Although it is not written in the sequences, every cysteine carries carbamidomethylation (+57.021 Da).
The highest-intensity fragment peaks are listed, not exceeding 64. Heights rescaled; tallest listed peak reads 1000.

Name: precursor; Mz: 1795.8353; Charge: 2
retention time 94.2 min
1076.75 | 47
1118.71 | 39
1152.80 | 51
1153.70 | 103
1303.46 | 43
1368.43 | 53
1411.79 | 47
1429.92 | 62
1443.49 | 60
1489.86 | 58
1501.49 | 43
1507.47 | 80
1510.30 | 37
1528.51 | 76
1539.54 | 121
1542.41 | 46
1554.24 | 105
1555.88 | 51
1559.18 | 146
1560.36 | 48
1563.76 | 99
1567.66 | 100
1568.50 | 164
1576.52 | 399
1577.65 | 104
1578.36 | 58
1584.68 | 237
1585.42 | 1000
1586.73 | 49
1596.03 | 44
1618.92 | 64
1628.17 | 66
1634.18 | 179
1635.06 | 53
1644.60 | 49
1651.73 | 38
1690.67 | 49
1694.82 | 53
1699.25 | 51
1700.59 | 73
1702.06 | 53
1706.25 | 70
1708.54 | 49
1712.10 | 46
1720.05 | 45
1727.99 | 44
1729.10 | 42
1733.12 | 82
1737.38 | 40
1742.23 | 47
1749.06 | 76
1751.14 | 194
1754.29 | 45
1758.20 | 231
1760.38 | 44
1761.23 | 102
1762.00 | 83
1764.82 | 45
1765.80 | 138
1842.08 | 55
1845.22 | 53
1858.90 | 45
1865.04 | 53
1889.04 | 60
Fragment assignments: b9 = 1076.75, y10 = 1152.80, b13-18 = 1429.92, y14 = 1628.17, b14 = 1634.18, b14 13C = 1635.06, b15 = 1733.12, y16-17 = 1842.08
Putative IDs:
1) HGLDNYRGYSLGNWVCAAKFESNFNTQATNR, probability 90%
Formula: C156H228N48O49S
Calculated mass: 3589.6545 Da
Mass error: +0.4 ppm
Explained intensity: 10%
Species: Gallus gallus
Precursor neutral mass: 3589.656 Da
Order not fixed by the main ion series: H1-Y9, S10-W14, C16-A17, A18-E21, S22-R31

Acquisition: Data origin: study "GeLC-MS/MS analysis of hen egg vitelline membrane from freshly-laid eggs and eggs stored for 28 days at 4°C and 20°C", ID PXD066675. Sample organism: Gallus gallus. Sample details: strain: Lohmann Tradition laying hens; material: egg vitelline membrane; time: 28 days storage; treatment: storage at 4 °C. Digest: trypsin. The mass spectrometer was LTQ Orbitrap Velos. MS2 resolution: low (0.5 m/z tolerance).